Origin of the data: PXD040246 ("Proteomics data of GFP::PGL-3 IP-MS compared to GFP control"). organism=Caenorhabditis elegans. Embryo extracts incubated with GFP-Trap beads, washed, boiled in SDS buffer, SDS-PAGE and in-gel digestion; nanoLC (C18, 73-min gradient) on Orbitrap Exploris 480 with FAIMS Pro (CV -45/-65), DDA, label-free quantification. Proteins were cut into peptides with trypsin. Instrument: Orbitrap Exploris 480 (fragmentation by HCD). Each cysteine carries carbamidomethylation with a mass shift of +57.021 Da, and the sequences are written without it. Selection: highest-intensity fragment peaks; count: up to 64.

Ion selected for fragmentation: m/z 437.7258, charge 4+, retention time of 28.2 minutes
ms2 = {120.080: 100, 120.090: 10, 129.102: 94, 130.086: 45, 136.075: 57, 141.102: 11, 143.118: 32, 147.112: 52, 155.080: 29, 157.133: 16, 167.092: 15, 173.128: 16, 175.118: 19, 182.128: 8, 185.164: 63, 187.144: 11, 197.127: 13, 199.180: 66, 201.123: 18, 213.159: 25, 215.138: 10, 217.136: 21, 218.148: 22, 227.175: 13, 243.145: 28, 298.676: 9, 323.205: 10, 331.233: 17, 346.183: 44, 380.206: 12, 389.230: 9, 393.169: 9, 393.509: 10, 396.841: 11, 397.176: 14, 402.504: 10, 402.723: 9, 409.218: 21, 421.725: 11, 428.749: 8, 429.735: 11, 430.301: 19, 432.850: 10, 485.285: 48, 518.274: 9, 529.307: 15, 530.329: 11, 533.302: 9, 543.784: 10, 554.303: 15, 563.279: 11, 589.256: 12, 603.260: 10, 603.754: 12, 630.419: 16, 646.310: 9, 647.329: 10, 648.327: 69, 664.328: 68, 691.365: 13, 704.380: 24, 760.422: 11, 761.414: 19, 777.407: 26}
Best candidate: M[Oxidation]KDHYFETHLVIAK
Estimated probability: 90%
Elemental formula: C80H122N20O22S
Theoretical neutral mass: 1746.8763 Da
Error: -1.3 ppm
Intensity explained: 32%
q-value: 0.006
Observed mass: 1746.874 Da
Order not fixed by the main ion series: M1-Y5, F6-H9
Assignments: 120.080 immonium F, 129.102 y1-18, 130.086 y1-17, 136.075 immonium Y, 147.112 y1, 201.123 y2-17, 218.148 y2, 331.233 y3, 402.504 b9^3+, 421.725 precursor-64^4+, 430.301 y4, 529.307 y9^2+, 603.260 b9^2+